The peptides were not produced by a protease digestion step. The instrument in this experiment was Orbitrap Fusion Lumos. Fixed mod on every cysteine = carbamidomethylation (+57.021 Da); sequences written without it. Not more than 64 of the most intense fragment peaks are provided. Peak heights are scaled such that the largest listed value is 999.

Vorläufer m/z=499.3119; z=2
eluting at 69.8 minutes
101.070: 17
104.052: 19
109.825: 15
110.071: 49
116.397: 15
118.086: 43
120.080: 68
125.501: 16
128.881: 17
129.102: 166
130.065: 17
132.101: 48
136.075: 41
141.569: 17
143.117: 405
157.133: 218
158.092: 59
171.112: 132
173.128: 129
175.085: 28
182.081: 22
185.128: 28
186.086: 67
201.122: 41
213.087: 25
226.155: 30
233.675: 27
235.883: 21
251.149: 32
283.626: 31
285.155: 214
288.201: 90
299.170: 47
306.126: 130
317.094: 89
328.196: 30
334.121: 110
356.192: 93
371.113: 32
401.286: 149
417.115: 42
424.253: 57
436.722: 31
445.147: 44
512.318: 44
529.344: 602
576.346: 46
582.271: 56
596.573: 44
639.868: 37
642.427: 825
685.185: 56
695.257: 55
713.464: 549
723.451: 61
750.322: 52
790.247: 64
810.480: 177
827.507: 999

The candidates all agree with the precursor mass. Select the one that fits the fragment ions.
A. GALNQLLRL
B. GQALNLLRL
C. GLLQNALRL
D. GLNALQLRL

D, sequence GLNALQLRL.

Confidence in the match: confident
Assignments:
m/z 101.070: imm(Q)
m/z 132.101: y1
m/z 143.117: a2
m/z 157.133: int AL-CO
m/z 158.092: int NA-CO
m/z 171.112: b2
m/z 185.128: int AL
m/z 186.086: int NA
m/z 285.155: b3
m/z 288.201: y2
m/z 299.170: int LNA
m/z 328.196: a4
m/z 356.192: b4
m/z 401.286: y3
m/z 512.318: y4-NH3
m/z 529.344: y4
m/z 642.427: y5
m/z 713.464: y6
m/z 810.480: y7-NH3
m/z 827.507: y7